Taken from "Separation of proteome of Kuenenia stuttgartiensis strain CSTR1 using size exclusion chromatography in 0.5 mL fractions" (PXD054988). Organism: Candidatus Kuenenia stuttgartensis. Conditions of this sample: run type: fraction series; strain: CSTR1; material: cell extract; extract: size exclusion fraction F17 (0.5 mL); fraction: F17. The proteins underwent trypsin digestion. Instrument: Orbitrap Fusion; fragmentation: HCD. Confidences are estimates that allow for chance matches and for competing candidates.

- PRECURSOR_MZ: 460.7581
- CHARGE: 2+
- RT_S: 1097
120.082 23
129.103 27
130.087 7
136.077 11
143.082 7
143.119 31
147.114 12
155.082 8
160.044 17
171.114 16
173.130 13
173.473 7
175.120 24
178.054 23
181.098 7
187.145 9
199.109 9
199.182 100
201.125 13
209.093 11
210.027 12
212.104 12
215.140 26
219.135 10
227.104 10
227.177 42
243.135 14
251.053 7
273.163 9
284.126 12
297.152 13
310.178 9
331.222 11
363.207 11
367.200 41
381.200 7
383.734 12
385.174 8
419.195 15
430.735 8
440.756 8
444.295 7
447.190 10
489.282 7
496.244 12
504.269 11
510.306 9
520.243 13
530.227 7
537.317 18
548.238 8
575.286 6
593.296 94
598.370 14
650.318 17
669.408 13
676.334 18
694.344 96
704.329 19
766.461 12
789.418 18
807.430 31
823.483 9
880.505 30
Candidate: ILTPEGYK
Estimated probability: 99%
Molecular formula: C43H69N9O13; Calculated mass: 919.5015 Da; Error: +0.2 ppm; Intensity explained: 57%; Bonds covered: 7 of 7; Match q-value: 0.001; Measured neutral mass: 919.502 Da; Termini: one end was not made by the enzyme; Stretches of unproven order: none
Fragment matches:
129.103 y1-H2O
130.087 y1-NH3
136.077 Y immonium
147.114 y1
171.114 internal TP-CO
181.098 internal TP-H2O
187.145 internal LT-CO
199.109 internal TP
199.182 a2
209.093 internal PE-H2O
215.140 internal LT
227.104 internal PE
227.177 b2
284.126 internal PEG
297.152 y5^2
310.178 y2
367.200 y3
385.174 internal TPEG
447.190 internal PEGY
496.244 y4
575.286 y5-H2O
593.296 y5
676.334 y6-H2O
694.344 y6
789.418 y7-H2O
807.430 y7